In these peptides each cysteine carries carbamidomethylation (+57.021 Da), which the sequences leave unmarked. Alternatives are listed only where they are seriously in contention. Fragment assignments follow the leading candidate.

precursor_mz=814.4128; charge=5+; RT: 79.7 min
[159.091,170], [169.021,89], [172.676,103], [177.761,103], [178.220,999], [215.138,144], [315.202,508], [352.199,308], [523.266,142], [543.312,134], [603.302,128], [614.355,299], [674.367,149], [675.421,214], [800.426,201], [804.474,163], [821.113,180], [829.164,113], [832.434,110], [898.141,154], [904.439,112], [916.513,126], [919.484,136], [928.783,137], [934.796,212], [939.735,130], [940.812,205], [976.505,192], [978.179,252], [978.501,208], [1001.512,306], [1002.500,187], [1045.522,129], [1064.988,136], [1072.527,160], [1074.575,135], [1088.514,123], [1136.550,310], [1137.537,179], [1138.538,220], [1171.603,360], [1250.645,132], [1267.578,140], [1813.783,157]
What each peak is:
y3 +PAK 315.20
y5 +LD 543.31
y6 +A 614.36
y7 +W 800.43
y9 +SN 1001.51
y11 +GI 1171.60
y25³⁺ 978.18
b2 +TL 215.14
b3 +H 352.20
b6 +PLL 675.42
b7 +E 804.47
b8 +D 919.48
b9 +G 976.51
b10 +C 1136.55
imm W 159.09
Best hit: TLHPLLEDGCIEDDPAPHK[GG]K[GG]VGFVGISNWALDPAK, probability 30%

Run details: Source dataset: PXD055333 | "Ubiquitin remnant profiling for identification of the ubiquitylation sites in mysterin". The sample was sourced from Homo sapiens. Proteins were subjected to digestion with trypsin. Precursors were fragmented using HCD; instrument: Orbitrap Fusion Lumos.